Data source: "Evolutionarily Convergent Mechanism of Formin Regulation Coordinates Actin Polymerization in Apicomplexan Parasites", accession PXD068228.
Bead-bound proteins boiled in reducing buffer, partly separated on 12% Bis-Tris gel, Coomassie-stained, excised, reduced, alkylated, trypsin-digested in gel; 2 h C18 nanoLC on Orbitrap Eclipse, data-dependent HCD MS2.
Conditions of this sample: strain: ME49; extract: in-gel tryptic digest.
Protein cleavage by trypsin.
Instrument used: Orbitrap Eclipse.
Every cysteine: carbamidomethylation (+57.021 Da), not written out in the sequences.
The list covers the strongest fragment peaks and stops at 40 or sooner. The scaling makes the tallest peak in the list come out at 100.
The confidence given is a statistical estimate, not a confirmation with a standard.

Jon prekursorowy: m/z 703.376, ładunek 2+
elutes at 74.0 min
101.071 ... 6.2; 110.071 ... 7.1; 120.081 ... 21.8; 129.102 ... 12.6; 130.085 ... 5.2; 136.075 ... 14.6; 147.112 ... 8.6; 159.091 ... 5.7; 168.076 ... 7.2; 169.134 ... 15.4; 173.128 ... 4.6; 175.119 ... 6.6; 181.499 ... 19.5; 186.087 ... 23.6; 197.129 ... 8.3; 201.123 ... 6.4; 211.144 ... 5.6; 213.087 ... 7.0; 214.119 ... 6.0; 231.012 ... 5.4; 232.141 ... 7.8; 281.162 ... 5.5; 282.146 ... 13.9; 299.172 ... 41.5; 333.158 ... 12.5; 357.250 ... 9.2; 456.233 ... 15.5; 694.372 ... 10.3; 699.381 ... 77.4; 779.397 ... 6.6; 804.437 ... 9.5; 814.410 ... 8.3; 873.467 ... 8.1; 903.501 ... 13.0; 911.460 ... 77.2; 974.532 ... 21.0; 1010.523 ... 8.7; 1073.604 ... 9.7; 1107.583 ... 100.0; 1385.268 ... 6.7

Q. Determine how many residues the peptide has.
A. 13 residues long.

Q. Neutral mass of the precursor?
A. Evaluating 2 × (m/z − 1.00728) gives 1404.737 Da.

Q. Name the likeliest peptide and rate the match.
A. QGLPVPDPLQEGR (99%)

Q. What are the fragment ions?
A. a1+ = 101.07, b2-H2O+ = 168.08, PV-CO internal = 169.13, y1+ = 175.12, b2+ = 186.09, PV internal = 197.13, LP internal = 211.14, PD internal = 213.09, y2+ = 232.14, b3-H2O+ = 281.16, b3-NH3+ = 282.15, b3+ = 299.17, y8++ = 456.23, precursor-H2O++ = 694.37, y6+ = 699.38, y7+ = 814.41, y8+ = 911.46, y9+ = 1010.52, y10+ = 1107.58

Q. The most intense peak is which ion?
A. m/z: 1107.583 | Ion: y10+ | Description: the last 10 residues (PVPDPLQEGR), charge 1+